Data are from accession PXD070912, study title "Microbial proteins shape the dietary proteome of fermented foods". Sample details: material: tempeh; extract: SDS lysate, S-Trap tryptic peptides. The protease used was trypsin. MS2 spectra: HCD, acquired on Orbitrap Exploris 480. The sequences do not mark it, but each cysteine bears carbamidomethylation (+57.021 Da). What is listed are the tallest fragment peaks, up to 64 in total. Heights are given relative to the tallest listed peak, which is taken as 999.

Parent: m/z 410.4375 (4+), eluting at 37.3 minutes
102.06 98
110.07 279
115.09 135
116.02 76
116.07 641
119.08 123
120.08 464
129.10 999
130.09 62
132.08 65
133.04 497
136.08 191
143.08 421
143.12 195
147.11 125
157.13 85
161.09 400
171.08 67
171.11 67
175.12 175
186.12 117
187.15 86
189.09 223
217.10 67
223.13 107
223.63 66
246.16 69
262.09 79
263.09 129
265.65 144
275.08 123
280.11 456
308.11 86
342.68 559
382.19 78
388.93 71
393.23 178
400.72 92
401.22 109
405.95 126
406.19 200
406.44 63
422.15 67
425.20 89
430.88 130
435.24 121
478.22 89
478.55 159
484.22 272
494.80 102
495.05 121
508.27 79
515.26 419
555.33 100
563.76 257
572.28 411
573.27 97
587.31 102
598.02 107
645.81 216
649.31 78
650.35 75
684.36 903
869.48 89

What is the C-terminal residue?
R, arginine.

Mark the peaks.
110.07 -> immonium H, 120.08 -> immonium F, 133.04 -> immonium C(cam), 161.09 -> a2, 171.08 -> b2-H2O, 175.12 -> y1, 186.12 -> internal GK, 189.09 -> b2, 246.16 -> y2, 262.09 -> internal TC, 265.65 -> y4²⁺, 275.08 -> internal NC, 280.11 -> internal CF-CO, 308.11 -> internal CF, 342.68 -> y6²⁺, 393.23 -> y3, 422.15 -> internal CFN, 430.88 -> y11³⁺, 435.24 -> y8²⁺, 484.22 -> y12³⁺, 515.26 -> y9²⁺, 563.76 -> y10-NH3²⁺, 572.28 -> y10²⁺, 587.31 -> y5, 645.81 -> y11²⁺, 684.36 -> y6, 869.48 -> y8

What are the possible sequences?
STCFNCGKPGHFAR - near certain, 99%

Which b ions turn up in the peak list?
b2.

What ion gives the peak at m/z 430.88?
The ion at m/z 430.88 is y11³⁺, corresponding to the last 11 residues (FNCGKPGHFAR), charge 3+.